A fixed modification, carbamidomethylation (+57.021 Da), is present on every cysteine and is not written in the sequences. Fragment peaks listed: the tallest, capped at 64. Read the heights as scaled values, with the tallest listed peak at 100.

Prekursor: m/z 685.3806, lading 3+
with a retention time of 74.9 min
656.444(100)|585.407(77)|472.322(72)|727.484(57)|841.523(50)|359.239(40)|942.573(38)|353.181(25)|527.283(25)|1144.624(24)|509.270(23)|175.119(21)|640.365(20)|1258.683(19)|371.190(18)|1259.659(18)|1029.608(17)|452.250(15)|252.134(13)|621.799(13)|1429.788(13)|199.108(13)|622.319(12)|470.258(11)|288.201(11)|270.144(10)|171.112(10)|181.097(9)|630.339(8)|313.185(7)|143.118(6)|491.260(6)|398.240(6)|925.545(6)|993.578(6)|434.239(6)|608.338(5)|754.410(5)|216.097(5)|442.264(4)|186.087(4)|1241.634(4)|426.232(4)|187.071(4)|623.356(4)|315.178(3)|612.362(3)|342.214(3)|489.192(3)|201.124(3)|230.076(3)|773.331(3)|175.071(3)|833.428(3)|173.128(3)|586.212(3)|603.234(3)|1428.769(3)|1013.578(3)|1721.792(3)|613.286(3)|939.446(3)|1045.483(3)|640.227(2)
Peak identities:
175.119: y1 +R
288.201: y2 +I
359.239: y3 +A
472.322: y4 +L
585.407: y5 +L
656.444: y6 +A
727.484: y7 +A
841.523: y8 +N
942.573: y9 +T
1029.608: y10 +S
1144.624: y11 +N(+0.98)
1258.683: y12 +N
1428.769: y14 +GI
426.232: b5
527.283: b6 +T
342.214: y3-NH3
925.545: y9-NH3
1241.634: y12-NH3
509.270: b6-H2O
608.338: b7-H2O
398.240: a5
143.118: int GI-CO
171.112: int GI
173.128: int TV-CO
181.097: int PT-H2O
186.087: int NA
199.108: int PT
201.124: int TV
216.097: int TN
230.076: int NN(+0.98)
252.134: int PTA-H2O
270.144: int PTA
371.190: int PTAT
470.258: int PTATV
Proposed peptide: GVPTATVGINN(+0.98)STNAALLAIR
Chance of being right: 90%
Not ruled out: GVPTATVGIN(+0.98)NSTNAALLAIR - 5%
Mods: deamidation on N11; Chemical formula: C88H152N26O30; Monoisotopic mass: 2053.1168 Da; Share of listed intensity explained: 78%; Taxon: Sordaria macrospora; Order not fixed by the main ion series: G1-A5, G8-I9

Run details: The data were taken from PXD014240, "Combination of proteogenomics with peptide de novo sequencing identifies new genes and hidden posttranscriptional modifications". Source species: Sordaria macrospora. Conditions of this sample: strain: R19027 (wild type); genotype: wild type; genome: PRJNA391581; material: mycelium; time: 7 days; medium: BMM liquid medium; method: trypsin digestion, pH 8. The enzyme used for digestion was trypsin.